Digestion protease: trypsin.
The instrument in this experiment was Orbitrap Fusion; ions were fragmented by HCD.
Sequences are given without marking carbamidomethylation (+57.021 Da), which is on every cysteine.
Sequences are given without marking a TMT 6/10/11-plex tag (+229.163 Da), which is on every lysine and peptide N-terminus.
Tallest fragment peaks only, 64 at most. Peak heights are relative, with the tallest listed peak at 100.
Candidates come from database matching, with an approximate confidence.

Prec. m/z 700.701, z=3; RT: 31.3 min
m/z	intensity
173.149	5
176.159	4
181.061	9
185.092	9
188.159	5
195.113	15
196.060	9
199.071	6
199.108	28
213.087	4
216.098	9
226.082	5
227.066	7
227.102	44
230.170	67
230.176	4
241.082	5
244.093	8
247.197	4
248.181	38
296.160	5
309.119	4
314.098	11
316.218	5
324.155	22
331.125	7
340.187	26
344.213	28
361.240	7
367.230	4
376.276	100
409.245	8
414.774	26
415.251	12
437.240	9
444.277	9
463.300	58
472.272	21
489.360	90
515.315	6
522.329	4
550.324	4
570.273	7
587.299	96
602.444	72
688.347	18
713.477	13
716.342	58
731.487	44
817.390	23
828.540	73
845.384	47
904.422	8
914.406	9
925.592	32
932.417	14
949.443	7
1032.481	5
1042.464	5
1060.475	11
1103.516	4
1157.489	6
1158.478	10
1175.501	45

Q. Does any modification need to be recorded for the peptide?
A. The answer is no.

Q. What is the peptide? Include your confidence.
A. NQDEESQDPPELLK
Match probability: 0.99
Next best: none

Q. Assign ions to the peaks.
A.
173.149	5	?
176.159	4	?
181.061	9	?
185.092	9	DP-CO internal
188.159	5	?
195.113	15	PP internal
196.060	9	?
199.071	6	?
199.108	28	PE-CO internal
213.087	4	DP internal
216.098	9	SQ internal
226.082	5	?
227.066	7	?
227.102	44	PE internal
230.170	67	whole tag
230.176	4	?
241.082	5	?
244.093	8	QD internal
247.197	4	?
248.181	38	?
296.160	5	?
309.119	4	?
314.098	11	?
316.218	5	a1
324.155	22	PPE internal
331.125	7	SQD internal
340.187	26	PEL internal
344.213	28	b1
361.240	7	?
367.230	4	?
376.276	100	y1
409.245	8	?
414.774	26	y5++
415.251	12	?
437.240	9	PPEL internal
444.277	9	a2
463.300	58	y6++
472.272	21	b2
489.360	90	y2
515.315	6	?
522.329	4	?
550.324	4	PPELL internal
570.273	7	b3-NH3
587.299	96	b3
602.444	72	y3
688.347	18	a4
713.477	13	y4-H2O
716.342	58	b4
731.487	44	y4
817.390	23	a5
828.540	73	y5
845.384	47	b5
904.422	8	a6
914.406	9	b6-H2O
925.592	32	y6
932.417	14	b6
949.443	7	?
1032.481	5	a7
1042.464	5	b7-H2O
1060.475	11	b7
1103.516	4	?
1157.489	6	b8-H2O
1158.478	10	b8-NH3
1175.501	45	b8